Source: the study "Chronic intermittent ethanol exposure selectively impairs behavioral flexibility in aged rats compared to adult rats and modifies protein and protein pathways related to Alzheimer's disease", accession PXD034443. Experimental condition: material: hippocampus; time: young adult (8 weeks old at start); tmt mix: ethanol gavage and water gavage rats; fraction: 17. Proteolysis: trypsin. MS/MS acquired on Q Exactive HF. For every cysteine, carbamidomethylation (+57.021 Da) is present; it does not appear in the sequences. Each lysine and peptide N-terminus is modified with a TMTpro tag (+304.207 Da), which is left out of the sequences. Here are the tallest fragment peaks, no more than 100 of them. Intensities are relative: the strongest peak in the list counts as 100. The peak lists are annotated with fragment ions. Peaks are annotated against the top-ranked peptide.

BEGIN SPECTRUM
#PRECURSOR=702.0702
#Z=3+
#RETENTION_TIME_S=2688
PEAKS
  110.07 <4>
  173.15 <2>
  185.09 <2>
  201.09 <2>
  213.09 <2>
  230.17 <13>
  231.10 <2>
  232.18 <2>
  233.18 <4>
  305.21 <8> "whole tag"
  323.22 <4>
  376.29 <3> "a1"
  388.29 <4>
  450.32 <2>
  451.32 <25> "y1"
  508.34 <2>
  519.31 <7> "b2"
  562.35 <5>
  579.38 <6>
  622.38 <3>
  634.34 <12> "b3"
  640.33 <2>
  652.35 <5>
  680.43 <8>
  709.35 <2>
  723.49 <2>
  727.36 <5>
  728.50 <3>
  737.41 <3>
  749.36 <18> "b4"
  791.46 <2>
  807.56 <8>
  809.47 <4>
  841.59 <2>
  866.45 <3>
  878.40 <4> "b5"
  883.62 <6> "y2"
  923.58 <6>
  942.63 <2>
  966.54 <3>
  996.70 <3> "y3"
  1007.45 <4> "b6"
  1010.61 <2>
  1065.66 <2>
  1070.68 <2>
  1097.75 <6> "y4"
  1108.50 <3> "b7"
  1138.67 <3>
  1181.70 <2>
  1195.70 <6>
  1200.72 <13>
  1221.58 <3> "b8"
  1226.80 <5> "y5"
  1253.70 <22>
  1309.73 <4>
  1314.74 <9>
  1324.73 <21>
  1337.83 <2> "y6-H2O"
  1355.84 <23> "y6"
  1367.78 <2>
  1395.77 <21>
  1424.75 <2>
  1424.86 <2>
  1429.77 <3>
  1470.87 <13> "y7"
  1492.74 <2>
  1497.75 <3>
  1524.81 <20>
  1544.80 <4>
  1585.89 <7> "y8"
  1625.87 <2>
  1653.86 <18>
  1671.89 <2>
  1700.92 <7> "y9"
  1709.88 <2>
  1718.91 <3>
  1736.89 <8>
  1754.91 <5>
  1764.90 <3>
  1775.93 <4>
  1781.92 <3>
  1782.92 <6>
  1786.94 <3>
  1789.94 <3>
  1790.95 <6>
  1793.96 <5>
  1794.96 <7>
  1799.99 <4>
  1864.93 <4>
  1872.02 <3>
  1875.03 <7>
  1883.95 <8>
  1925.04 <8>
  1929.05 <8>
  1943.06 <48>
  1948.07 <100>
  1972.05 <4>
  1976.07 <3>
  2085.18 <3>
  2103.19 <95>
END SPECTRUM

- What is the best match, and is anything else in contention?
  VDDN[Deamidated]EETIKK
Conf.: firm

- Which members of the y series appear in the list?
  y1, y2, y3, y4, y5, y6, y7, y8 and y9.

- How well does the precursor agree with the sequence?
  The calculated m/z is 702.0700, so the error is +0.3 ppm.

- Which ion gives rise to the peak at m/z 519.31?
  That peak, m/z 519.31, is b2: the first 2 residues (VD), charge 1+.

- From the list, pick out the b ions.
  b2, b3, b4, b5, b6, b7 and b8.